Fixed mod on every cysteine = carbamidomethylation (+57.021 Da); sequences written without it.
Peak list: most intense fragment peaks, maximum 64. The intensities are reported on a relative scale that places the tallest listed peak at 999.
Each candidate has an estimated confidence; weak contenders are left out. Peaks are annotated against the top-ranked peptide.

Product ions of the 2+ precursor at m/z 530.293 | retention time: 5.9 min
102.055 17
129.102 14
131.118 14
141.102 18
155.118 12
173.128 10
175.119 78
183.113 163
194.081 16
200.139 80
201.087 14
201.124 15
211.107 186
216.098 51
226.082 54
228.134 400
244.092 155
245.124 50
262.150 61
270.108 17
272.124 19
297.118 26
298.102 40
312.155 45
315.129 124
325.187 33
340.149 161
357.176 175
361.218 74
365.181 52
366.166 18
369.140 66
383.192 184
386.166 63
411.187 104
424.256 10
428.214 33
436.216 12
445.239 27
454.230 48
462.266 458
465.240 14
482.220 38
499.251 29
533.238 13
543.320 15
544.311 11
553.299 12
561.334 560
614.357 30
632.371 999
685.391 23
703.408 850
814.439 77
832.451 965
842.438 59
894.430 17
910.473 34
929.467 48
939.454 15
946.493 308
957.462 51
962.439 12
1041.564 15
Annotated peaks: {"y1 +R": 175.119, "y2 +S": 262.150, "y3 +V": 361.218, "y4 +T": 462.266, "y5 +V": 561.334, "y6 +A": 632.371, "y7 +A": 703.408, "y8 +E": 832.451, "y9 +N": 946.493, "b2 +LN": 228.134, "b3 +E": 357.176, "b4 +A": 428.214, "b5 +A": 499.251, "y2-NH3": 245.124, "y4-NH3": 445.239, "y5-H2O": 543.320, "y5-NH3": 544.311, "y6-H2O": 614.357, "y7-H2O": 685.391, "y8-H2O": 814.439, "y9-NH3": 929.467, "y9-NH3^2": 465.240, "b2-NH3": 211.107, "b3-NH3": 340.149, "b4-NH3": 411.187, "b5-NH3": 482.220, "a2": 200.139, "VT-CO internal": 173.128, "VT-H2O internal": 183.113, "EA internal": 201.087, "VT internal": 201.124, "NE-CO internal": 216.098, "NE-H2O internal": 226.082, "NE internal": 244.092, "EAA internal": 272.124, "NEA-H2O internal": 297.118, "NEA internal": 315.129, "NEAA internal": 386.166, "imm. E": 102.055}
Top hit: LNEAAVTVSR, 99%
Mods: none; Intensity explained: 89%; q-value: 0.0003

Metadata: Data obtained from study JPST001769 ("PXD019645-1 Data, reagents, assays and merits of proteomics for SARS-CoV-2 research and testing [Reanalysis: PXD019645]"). Cleavage enzyme: trypsin. The spectra were recorded on Orbitrap Fusion Lumos.